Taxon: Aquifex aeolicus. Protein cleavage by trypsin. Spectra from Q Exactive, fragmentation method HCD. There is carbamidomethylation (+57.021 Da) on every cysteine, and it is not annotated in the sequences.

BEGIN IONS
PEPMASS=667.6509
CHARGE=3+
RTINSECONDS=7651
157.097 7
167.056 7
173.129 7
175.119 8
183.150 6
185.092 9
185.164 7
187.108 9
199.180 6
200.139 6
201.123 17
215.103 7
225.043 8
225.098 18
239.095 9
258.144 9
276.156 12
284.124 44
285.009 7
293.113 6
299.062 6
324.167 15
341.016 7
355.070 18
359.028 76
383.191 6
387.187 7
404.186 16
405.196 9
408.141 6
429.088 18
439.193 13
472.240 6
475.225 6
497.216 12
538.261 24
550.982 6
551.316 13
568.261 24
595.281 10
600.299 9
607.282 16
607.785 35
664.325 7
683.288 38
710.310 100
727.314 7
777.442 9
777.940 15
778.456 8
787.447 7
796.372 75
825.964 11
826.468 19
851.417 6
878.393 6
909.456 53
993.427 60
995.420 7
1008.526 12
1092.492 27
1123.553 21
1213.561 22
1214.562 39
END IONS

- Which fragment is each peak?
  157.097 is int(VG), 187.108 is int(VD-CO), 215.103 is int(VD), 225.098 is b2, 258.144 is y2-H2O, 276.156 is y2, 284.124 is int(DPA), 293.113 is int(YE), 324.167 is b3, 383.191 is int(PADV), 387.187 is y3-H2O, 404.186 is b8++, 405.196 is y3, 408.141 is int(DYE), 439.193 is b4, 497.216 is b10++, 538.261 is b5, 568.261 is y4, 595.281 is b6, 683.288 is y5, 710.310 is b7, 796.372 is y6, 878.393 is b9, 909.456 is y7, 993.427 is b10, 1008.526 is y8, 1092.492 is b11, 1123.553 is y9

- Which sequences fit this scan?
  1. SHVDVGDPADVILDYEEK 0.99